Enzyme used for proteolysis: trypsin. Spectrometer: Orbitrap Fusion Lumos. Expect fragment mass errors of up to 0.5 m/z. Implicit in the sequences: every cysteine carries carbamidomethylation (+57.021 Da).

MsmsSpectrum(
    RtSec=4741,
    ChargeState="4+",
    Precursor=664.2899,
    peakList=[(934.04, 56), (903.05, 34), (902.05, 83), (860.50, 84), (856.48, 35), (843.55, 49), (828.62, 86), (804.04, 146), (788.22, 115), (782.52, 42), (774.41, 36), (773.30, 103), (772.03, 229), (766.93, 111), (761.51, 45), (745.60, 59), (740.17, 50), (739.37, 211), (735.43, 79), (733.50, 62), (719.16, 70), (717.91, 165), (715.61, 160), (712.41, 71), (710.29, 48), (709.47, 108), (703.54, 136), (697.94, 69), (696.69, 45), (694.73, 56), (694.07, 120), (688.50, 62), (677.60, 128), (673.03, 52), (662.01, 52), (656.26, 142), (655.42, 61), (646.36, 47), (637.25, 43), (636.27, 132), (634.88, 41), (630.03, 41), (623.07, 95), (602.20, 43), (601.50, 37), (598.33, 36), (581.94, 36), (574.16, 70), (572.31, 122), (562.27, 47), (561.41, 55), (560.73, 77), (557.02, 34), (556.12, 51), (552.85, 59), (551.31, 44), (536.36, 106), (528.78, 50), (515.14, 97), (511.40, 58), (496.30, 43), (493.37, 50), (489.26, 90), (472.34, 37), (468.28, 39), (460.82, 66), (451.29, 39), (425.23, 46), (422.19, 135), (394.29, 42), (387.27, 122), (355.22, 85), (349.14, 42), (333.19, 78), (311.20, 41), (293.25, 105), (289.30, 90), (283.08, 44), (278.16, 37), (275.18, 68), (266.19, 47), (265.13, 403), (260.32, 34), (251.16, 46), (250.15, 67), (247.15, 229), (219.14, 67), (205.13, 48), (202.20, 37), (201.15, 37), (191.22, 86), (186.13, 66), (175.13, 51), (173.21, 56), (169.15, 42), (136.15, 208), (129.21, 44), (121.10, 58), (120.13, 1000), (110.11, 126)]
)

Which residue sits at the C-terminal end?
Residue: arginine (R).

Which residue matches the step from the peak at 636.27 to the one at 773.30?
Difference 137.03, in line with histidine (H) (residue mass 137.06).

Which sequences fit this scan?
EYFANYFLHM[Oxidation]SDVTFHM[Oxidation]AENR, very strong

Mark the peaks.
110.11 Imm-H | 120.13 Imm-F | 136.15 Imm-Y | 175.13 y1 | 265.13 a2 | 289.30 y2 | 293.25 b2 | 387.27 y6++ | 422.19 b3-H2O | 489.26 y4 | 536.36 y13+++ | 623.07 y15+++ | 636.27 y5 | 637.25 y5 isotope | 677.60 y16+++ | 715.61 y17+++ | 739.37 y18+++ | 773.30 y6 | 774.41 y6 isotope | 788.22 b6 | 804.04 y13++ | 860.50 y14++

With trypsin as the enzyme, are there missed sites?
There are none.

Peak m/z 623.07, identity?
The peak at m/z 623.07 is the ion y15+++, which here means the last 15 residues (FLHMSDVTFHMAENR), charge 3+.

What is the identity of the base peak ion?
What appears at m/z 120.13 is Imm-F, namely the immonium ion of phenylalanine.